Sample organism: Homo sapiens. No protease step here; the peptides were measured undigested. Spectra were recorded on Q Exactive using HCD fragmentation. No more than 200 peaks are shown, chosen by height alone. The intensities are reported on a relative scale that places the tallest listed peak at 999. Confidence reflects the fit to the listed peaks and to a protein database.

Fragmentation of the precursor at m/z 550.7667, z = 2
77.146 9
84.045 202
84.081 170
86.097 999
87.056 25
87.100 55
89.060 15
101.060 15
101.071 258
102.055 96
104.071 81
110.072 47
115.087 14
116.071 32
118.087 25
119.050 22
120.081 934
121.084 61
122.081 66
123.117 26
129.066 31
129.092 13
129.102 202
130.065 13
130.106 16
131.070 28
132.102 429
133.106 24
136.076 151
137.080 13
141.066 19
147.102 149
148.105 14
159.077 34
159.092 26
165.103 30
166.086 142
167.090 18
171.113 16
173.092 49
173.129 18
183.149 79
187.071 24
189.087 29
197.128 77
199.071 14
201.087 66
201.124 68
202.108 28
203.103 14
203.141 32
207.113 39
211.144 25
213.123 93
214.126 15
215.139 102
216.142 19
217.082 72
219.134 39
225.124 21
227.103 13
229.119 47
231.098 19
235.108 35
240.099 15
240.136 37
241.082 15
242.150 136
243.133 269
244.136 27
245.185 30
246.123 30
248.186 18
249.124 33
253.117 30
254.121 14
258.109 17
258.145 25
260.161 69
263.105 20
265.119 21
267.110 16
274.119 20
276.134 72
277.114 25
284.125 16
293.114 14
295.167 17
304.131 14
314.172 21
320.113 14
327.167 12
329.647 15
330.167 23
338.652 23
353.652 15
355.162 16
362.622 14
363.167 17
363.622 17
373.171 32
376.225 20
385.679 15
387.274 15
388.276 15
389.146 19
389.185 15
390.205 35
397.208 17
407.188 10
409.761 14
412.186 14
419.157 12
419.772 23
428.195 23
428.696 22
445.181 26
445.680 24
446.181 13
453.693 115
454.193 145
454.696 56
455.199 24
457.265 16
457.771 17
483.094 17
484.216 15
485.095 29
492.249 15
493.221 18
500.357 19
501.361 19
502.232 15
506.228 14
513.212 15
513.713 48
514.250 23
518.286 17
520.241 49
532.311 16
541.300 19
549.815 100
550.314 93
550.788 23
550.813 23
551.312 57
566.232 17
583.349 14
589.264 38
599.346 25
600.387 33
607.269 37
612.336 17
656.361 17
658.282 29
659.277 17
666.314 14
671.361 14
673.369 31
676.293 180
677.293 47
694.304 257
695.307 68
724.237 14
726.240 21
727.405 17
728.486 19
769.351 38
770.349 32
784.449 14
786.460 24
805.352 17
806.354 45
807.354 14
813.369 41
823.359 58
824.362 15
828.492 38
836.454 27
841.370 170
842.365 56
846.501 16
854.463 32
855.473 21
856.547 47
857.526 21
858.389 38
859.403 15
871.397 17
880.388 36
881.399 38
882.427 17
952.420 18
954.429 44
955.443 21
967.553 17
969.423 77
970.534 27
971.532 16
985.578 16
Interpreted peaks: 84.045 -> immonium E-H2O, 84.081 -> immonium K-NH3, 86.097 -> immonium L/I, 87.100 -> immonium L/I M+1, 101.071 -> immonium Q, 102.055 -> immonium E, 120.081 -> immonium F, 121.084 -> immonium F M+1, 132.102 -> y(1)+, 133.106 -> y(1)+ M+1, 207.113 -> internal FS-CO, 235.108 -> internal FS, 240.136 -> b(2)-H2O+, 242.150 -> y(2)-H2O+, 243.133 -> y(2)-NH3+, 244.136 -> y(2)-NH3+ M+1, 258.145 -> b(2)+, 260.161 -> y(2)+, 276.134 -> internal FQ, 338.652 -> b(6)-H2O++, 355.162 -> b(3)-H2O+, 363.167 -> internal SFQ, 373.171 -> b(3)+, 390.205 -> y(3)-NH3+, 412.186 -> b(7)-H2O++, 502.232 -> b(4)-H2O+, 520.241 -> b(4)+, 589.264 -> b(5)-H2O+, 607.269 -> b(5)+, 676.293 -> b(6)-H2O+, 677.293 -> b(6)-H2O+ M+1, 694.304 -> b(6)+, 695.307 -> b(6)+ M+1, 823.359 -> b(7)-H2O+, 824.362 -> b(7)-H2O+ M+1, 841.370 -> b(7)+, 954.429 -> y(8)-H2O+, 969.423 -> b(8)+
Rank 1: KEDFSSFQL - 99%
Mods: none
Formula: C50H73N11O17
Monoisotopic mass: 1099.5186 Da
Mass error: +0.2 ppm
Share of listed intensity explained: 50%
Species: Homo sapiens
Neutral mass: 1099.519 Da
Residues the ladder does not order: K1-E2